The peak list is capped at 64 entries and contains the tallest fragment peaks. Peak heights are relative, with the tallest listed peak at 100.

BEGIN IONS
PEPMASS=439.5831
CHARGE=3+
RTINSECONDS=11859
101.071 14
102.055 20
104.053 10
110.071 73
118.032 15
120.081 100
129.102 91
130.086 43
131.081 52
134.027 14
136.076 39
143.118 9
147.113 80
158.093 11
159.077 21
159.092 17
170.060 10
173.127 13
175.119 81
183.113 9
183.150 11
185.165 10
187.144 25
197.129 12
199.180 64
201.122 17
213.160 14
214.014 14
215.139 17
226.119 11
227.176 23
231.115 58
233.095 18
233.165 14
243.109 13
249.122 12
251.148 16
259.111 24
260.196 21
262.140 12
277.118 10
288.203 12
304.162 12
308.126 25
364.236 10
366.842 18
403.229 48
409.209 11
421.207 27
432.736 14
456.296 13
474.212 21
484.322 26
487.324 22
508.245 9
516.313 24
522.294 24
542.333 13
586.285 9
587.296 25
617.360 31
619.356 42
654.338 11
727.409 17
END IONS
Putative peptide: VRGC(cm)ILTLVER
Assignment confidence: 99%
Modified residues: carboxymethylation on C4; Elemental formula: C56H101N17O17S; Theoretical neutral mass: 1315.7282 Da; Error: -0.6 ppm; Matched intensity: 23%; Bonds covered: 7 of 10; Neutral mass: 1315.727 Da
Marked peaks: b2-17^2 = 120.081, y1 = 175.119, y3 = 403.229, y5 = 617.360, b5 = 587.296, y4 = 516.313, b4 = 474.212, imm(E) = 102.055, y2 = 304.162, y1-17 = 158.093

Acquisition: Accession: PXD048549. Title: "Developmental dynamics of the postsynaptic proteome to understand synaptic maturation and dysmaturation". Organisms in this study: Callithrix jacchus and Mus musculus. Sample details: health: normal; time: adult; extract: postsynaptic density fraction. The digesting enzyme was trypsin. Fragmentation: HCD; instrument: Q Exactive HF-X.